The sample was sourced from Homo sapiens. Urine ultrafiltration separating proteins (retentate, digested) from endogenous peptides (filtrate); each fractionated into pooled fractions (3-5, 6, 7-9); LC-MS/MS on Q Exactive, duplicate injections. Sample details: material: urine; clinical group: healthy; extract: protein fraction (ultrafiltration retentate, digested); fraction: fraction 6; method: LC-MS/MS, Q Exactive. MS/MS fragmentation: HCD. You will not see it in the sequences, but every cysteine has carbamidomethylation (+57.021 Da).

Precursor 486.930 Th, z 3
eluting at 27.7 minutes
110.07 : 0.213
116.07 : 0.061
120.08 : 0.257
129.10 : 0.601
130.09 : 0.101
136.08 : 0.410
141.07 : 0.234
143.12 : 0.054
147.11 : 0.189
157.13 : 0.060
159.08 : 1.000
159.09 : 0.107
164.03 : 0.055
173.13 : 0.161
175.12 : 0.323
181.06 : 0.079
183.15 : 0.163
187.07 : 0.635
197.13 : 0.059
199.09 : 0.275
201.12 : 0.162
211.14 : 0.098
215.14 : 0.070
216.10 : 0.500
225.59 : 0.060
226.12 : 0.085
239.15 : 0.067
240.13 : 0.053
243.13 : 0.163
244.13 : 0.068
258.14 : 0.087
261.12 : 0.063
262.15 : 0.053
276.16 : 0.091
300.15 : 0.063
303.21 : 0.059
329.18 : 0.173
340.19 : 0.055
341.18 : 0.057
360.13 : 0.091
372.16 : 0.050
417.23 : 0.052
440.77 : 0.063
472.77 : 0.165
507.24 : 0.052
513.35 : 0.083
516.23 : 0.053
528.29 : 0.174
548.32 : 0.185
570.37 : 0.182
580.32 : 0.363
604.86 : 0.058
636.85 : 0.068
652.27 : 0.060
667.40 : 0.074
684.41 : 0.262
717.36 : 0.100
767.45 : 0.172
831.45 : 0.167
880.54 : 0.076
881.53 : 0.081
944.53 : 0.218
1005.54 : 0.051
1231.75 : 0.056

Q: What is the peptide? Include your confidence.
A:
  DALSQLM[+15.9949]NGPIRK (0.99)

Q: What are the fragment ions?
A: y(1)+ at 147.11 | y(2)+ at 303.21 | y(4)+ at 513.35 | y(5)+ at 570.37 | y(6)+ at 684.41 | y(7)+ at 831.45 | y(8)+ at 944.53 | y(8)++ at 472.77 | y(10)++ at 580.32 | y(11)++ at 636.85 | b(2)+ at 187.07 | b(3)+ at 300.15 | y(1)-H2O+ at 129.10 | y(1)-NH3+ at 130.09 | y(7)-CH4SO+ at 767.45 | y(8)-CH4SO+ at 880.54 | y(8)-CH4SO++ at 440.77 | y(9)-NH3++ at 528.29 | y(10)-CH4SO++ at 548.32 | y(11)-CH4SO++ at 604.86 | a(2)+ at 159.08 | internal LSQ at 329.18